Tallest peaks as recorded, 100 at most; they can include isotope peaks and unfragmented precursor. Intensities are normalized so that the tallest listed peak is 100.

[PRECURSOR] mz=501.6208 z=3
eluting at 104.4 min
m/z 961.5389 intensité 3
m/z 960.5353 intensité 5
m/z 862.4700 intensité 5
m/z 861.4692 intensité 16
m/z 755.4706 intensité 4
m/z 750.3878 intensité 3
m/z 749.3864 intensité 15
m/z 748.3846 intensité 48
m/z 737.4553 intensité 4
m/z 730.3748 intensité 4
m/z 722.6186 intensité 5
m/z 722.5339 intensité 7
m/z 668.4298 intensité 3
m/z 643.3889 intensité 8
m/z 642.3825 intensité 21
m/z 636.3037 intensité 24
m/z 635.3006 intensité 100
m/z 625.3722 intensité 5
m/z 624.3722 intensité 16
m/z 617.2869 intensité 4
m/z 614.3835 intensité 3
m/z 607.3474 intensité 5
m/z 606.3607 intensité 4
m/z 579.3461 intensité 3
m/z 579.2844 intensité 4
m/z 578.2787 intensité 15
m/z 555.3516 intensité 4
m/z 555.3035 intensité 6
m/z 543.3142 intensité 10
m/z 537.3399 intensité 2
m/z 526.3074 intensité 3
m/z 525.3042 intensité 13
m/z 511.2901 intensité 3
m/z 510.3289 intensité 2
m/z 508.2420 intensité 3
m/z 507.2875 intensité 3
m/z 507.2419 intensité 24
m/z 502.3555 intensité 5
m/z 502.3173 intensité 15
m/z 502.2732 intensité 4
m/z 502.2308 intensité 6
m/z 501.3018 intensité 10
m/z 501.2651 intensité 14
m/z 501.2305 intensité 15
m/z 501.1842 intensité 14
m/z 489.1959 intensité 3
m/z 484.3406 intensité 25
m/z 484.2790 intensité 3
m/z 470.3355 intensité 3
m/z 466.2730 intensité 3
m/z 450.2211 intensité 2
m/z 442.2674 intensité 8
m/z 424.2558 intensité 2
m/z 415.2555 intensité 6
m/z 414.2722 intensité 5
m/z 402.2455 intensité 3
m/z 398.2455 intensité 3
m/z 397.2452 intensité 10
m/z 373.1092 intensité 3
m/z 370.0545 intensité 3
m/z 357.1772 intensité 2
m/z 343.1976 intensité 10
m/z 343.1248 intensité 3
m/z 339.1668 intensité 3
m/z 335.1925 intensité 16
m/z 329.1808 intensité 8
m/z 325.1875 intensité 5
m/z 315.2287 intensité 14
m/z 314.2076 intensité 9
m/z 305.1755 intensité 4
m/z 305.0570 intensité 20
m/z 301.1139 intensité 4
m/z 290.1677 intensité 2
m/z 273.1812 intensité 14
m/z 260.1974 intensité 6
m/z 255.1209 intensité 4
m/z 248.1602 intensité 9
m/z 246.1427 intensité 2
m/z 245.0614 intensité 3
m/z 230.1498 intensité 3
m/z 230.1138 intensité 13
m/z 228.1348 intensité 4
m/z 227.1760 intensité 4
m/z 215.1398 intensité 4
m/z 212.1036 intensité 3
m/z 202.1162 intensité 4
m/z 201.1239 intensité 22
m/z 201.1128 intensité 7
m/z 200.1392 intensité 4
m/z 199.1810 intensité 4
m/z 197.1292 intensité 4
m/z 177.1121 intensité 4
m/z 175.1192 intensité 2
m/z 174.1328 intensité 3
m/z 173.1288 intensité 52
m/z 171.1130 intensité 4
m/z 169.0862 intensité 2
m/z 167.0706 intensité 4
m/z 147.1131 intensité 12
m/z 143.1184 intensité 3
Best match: SLLTQVLLGAGDSTK
ID confidence: 99%
Theoretical neutral mass: 1501.8352 Da
Precursor error: +3.6 ppm
Matched intensity: 67%
Bond coverage: 13 of 14
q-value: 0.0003
Protein: Plasma protease C1 inhibitor (Serping1, P97290)
Annotated peaks: int(LG-CO) at 143.1184; y_1+ at 147.1131; int(LG) at 171.1130; a_2+ at 173.1288; a_2+ M+1 at 174.1328; int(LT-H2O) at 197.1292; int(LL-CO) at 199.1810; int(QV-CO) at 200.1392; b_2+ at 201.1239; int(TQ-H2O) at 212.1036; int(LT) at 215.1398; int(LL) at 227.1760; int(QV) at 228.1348; int(TQ) at 230.1138; y_2-H2O+ at 230.1498; y_2+ at 248.1602; int(GAGD) at 301.1139; b_3+ at 314.2076; int(LTQ-H2O) at 325.1875; int(TQV) at 329.1808; y_3+ at 335.1925; int(LTQ) at 343.1976; b_4-H2O+ at 397.2452; b_4-H2O+ M+1 at 398.2455; b_4+ at 415.2555; int(LTQV) at 442.2674; y_4+ at 450.2211; y_5+ at 507.2419; y_5+ M+1 at 508.2420; b_5-H2O+ at 525.3042; b_5-H2O+ M+1 at 526.3074; b_5+ at 543.3142; y_6+ at 578.2787; y_6+ M+1 at 579.2844; a_6+ at 614.3835; y_7-H2O+ at 617.2869; b_6-H2O+ at 624.3722; b_6-H2O+ M+1 at 625.3722; y_7+ at 635.3006; y_7+ M+1 at 636.3037; b_6+ at 642.3825; b_6+ M+1 at 643.3889; y_8-H2O+ at 730.3748; b_7-H2O+ at 737.4553; y_8+ at 748.3846; y_8+ M+1 at 749.3864; y_8+ M+2 at 750.3878; b_7+ at 755.4706; y_9+ at 861.4692; y_9+ M+1 at 862.4700; y_10+ at 960.5353; y_10+ M+1 at 961.5389

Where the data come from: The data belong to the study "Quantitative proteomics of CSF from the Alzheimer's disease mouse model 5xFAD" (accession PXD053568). Source organism: Mus musculus. Sample conditions: material: cerebrospinal fluid. The protein sample was treated with trypsin for digestion. These are HCD spectra acquired on Q Exactive HF.